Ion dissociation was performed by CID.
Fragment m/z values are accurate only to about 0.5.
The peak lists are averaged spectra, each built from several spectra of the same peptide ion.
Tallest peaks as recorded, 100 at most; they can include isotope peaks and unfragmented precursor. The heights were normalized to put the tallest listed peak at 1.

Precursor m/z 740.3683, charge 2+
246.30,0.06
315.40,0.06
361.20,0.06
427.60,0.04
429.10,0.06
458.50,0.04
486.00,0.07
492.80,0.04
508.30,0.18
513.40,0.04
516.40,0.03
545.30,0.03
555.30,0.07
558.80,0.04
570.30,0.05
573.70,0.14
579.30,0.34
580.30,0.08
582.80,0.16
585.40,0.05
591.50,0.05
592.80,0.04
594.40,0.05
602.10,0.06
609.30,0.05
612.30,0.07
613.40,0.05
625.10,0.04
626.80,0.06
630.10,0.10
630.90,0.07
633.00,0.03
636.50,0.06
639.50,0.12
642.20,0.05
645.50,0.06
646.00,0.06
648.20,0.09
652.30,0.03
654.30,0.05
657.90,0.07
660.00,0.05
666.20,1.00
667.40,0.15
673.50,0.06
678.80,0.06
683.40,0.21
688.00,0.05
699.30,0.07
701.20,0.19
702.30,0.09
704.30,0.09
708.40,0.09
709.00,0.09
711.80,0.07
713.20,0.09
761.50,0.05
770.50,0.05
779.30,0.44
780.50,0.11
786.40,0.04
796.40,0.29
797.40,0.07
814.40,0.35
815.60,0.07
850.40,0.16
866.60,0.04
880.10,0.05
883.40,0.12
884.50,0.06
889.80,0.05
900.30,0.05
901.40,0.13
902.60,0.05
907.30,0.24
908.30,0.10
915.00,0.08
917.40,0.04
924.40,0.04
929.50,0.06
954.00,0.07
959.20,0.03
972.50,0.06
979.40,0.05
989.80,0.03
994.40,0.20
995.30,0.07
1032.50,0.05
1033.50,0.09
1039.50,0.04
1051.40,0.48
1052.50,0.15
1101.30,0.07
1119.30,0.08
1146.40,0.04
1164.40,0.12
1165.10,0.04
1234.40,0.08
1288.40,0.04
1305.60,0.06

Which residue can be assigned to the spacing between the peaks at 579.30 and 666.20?
Measured gap 86.90 versus residue mass 87.03: a match to serine (S).

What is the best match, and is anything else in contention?
AMILGSGALSAM(+15.99)DAR, probability 99%

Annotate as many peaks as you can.
y3	361.20
b4	429.10
y4	508.30
a6	545.30
b6-18	555.30
y5	579.30
y5 isotope	580.30
y12(2+)	582.80
b7-18	612.30
b7	630.10
y13(2+)	639.50
y6-18	648.20
y6	666.20
b8-18	683.40
b8	701.20
b8 isotope	702.30
y7	779.30
b9-18	796.40
b9-18 isotope	797.40
b9	814.40
b9 isotope	815.60
y8	850.40
b10-18	883.40
b10-18 isotope	884.50
b10	901.40
b10 isotope	902.60
y9	907.30
y9 isotope	908.30
b11	972.50
y10	994.40
y10 isotope	995.30
y11-18	1033.50
y11	1051.40
y11 isotope	1052.50
y12-18	1146.40
y12	1164.40
b13	1234.40
b14	1305.60

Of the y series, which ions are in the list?
y3, y4, y5, y6, y7, y8, y9, y10, y11, y12 and y13.